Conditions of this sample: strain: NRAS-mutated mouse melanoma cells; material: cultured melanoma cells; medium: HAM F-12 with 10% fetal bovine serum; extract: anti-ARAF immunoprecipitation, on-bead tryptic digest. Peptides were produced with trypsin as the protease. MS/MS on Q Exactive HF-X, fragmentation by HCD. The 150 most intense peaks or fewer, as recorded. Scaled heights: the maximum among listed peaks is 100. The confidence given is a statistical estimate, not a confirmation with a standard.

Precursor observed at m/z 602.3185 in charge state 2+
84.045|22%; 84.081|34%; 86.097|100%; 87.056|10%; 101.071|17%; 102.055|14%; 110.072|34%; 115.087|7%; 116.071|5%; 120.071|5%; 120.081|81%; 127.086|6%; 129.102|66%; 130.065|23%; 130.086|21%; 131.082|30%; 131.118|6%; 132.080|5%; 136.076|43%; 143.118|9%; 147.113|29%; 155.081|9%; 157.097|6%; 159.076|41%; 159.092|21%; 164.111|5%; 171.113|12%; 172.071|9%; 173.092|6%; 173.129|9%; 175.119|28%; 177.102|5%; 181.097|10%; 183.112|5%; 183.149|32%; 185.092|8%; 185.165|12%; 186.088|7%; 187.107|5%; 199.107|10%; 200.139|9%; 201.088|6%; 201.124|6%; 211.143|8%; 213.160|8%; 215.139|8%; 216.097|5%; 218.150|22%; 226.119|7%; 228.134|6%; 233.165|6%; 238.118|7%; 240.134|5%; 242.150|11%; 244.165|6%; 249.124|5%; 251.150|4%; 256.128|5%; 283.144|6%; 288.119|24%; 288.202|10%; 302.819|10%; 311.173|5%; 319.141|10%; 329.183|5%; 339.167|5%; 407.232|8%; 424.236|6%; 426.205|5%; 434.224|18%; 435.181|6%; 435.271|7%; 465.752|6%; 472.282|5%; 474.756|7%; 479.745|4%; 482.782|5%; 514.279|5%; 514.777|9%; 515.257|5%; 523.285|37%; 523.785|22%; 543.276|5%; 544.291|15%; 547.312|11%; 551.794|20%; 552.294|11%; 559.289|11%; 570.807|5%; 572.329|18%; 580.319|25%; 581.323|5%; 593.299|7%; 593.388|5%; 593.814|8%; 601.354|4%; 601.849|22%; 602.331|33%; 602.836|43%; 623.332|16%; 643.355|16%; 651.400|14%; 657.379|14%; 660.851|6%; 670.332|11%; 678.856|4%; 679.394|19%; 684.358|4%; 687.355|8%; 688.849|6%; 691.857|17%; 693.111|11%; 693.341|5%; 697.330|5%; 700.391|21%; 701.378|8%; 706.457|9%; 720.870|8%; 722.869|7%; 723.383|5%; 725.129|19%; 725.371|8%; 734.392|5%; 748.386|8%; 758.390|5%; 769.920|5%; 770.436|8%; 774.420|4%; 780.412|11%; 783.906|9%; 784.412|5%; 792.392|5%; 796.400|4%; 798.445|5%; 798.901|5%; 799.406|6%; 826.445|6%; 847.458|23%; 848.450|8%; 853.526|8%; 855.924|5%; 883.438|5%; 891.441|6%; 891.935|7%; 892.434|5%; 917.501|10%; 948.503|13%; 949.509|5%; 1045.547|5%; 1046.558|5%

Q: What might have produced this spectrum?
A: {"TGPTFQHFLR": "99%"}

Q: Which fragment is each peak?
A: imm. Q-17 84.045, imm. L/I 86.097, imm. Q 101.071, imm. H 110.072, imm. F 120.081, a2 131.082, b2 159.076, y1 175.119, a3 228.134, b3-18 238.118, b3 256.128, y2 288.202, b4-18 339.167, y6(2+) 424.236, y3 435.271, y7-18(2+) 465.752, y7(2+) 474.756, y8-18(2+) 514.279, b9(2+) 515.257, y8(2+) 523.285, y8(2+) M+1 523.785, y9-17(2+) 543.276, y9(2+) 551.794, y9(2+) M+1 552.294, y4 572.329, y5 700.391, y6 847.458, y7 948.503, y7 M+1 949.509, y8 1045.547, y8 M+1 1046.558